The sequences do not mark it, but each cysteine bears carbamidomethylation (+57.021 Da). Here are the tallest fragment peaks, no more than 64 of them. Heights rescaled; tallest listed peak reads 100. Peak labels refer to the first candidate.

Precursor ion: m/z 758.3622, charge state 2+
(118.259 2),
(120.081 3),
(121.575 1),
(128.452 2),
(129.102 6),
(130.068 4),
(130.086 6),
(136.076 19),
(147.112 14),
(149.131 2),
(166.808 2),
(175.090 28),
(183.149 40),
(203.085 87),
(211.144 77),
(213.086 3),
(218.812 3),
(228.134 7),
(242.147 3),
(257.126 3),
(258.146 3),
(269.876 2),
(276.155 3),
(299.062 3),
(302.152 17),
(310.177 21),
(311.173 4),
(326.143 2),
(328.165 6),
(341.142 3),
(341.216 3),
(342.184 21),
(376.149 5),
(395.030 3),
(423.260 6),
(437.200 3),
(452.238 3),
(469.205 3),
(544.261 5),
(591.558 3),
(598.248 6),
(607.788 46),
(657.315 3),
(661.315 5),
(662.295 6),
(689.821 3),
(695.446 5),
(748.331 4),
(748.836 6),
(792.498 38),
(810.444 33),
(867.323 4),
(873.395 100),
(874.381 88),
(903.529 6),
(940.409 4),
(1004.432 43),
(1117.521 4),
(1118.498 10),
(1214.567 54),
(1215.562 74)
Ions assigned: 129.102 (y1-H2O); 130.086 (y1-NH3); 147.112 (y1); 175.090 (a2); 183.149 (internal PL-CO); 203.085 (b2); 211.144 (internal PL); 213.086 (internal PD); 257.126 (internal QQ); 258.146 (y2-H2O); 276.155 (y2); 302.152 (b3); 341.142 (internal PDQ); 342.184 (internal PLM); 437.200 (y7++); 469.205 (internal PDQQ); 598.248 (internal PDQQE); 607.788 (y10++); 657.315 (y11++); 661.315 (y5); 873.395 (y7); 1004.432 (y8); 1117.521 (y9); 1214.567 (y10); 1215.562 (y10 M+1)
Shortlist:
1. MAVPLMPDQQEEK 0.99
Mods: none
Chemical formula: C64H106N16O22S2
Calculated mass: 1514.7109 Da
Mass error: -0.7 ppm
Explained intensity: 67%
Cleavages seen: 8 of 12
Protein: Kinesin-like protein KIF6 (KIF6, Q6ZMV9)
Position in protein: 626-638
Organism: Homo sapiens
Order not fixed by the main ion series: M1-A2, P7-D8, Q9-E11

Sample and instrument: The sample was obtained from Homo sapiens. Ions fragmented via HCD.